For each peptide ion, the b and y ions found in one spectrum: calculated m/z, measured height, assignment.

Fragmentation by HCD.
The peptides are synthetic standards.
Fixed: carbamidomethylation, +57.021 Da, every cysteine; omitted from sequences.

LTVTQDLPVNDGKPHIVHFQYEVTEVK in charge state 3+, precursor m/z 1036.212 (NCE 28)
147.113 16 y(1)
215.139 44 b(2)
246.181 28 y(2)
314.207 8 b(3)
375.224 8 y(3)
415.255 16 b(4)
476.271 32 y(4)
543.314 12 b(5)
575.340 16 y(5)
640.320 28 y(10)^2
658.341 32 b(6)
771.425 12 b(7)
863.452 24 y(14)^2
867.446 12 y(7)
956.010 20 y(16)^2
995.504 16 y(8)
1070.545 16 y(18)^2
1120.595 16 b(20)^2
1142.573 20 y(9)
1168.605 100 y(20)^2
1225.147 24 y(21)^2
1266.648 8 b(22)^2
1279.632 24 y(10)
1282.661 12 y(22)^2
1346.690 8 y(23)^2
1378.700 16 y(11)
1725.896 20 y(14)
1728.928 8 b(16)

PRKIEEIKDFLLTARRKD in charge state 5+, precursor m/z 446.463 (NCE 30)
134.045 2 y(1)
191.632 3 b(3)^2
248.174 7 b(4)^2
254.161 6 b(2)
262.140 2 y(2)
287.175 1 y(7)^3
312.695 6 b(5)^2
323.193 2 y(5)^2
332.206 1 b(8)^3
370.549 29 b(9)^3
373.717 18 y(6)^2
373.893 2 y(9)^3
377.216 12 b(6)^2
382.256 14 b(3)
418.241 1 y(3)
419.571 9 b(10)^3
430.259 100 y(7)^2
433.758 15 b(7)^2
454.933 3 y(11)^3
457.266 1 b(11)^3
486.801 62 y(8)^2
492.628 4 y(12)^3
495.340 4 b(4)
497.806 9 b(8)^2
528.643 2 b(13)^3
535.642 2 y(13)^3
552.322 5 b(14)^3
555.319 13 b(9)^2
560.335 48 y(9)^2
578.656 7 y(14)^3
616.351 2 y(15)^3
617.849 38 y(10)^2
624.383 4 b(5)
628.854 9 b(10)^2
681.896 10 y(11)^2
685.396 2 b(11)^2
738.438 2 y(12)^2
753.425 11 b(6)
866.509 6 b(7)

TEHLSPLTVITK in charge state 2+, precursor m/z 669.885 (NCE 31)
147.113 15 y(1)
231.098 4 b(2)
248.160 29 y(2)
361.245 15 y(3)
368.156 64 b(3)
440.232 2 b(8)^2
460.313 6 y(4)
481.241 27 b(4)
489.766 2 b(9)^2
554.840 51 y(10)^2
561.361 8 y(5)
568.273 51 b(5)
619.361 4 y(11)^2
771.497 100 y(7)
778.409 5 b(7)
858.529 45 y(8)
879.457 7 b(8)
971.614 23 y(9)
978.525 10 b(9)
1091.609 9 b(10)
1108.672 9 y(10)
1192.657 2 b(11)

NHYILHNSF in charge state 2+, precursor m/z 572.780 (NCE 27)
166.086 10 y(1)
252.109 100 b(2)
253.118 14 y(2)
367.161 11 y(3)
389.703 35 b(6)^2
415.172 27 b(3)
446.725 67 b(7)^2
447.229 25 y(7)^2
490.241 58 b(8)^2
504.220 27 y(4)
515.759 28 y(8)^2
528.257 20 b(4)
617.304 17 y(5)
641.341 36 b(5)
730.388 17 y(6)
778.399 17 b(6)
892.442 5 b(7)
893.452 59 y(7)

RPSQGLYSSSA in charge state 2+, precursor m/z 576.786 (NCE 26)
177.087 76 y(2)
254.161 9 b(2)
264.119 21 y(3)
320.182 11 b(6)^2
341.193 2 b(3)
351.151 16 y(4)
401.714 35 b(7)^2
445.230 35 b(8)^2
469.252 7 b(4)
488.746 7 b(9)^2
526.273 7 b(5)
532.262 7 b(10)^2
639.357 88 b(6)
802.421 100 b(7)
889.453 76 b(8)
976.485 80 b(9)
1063.517 6 b(10)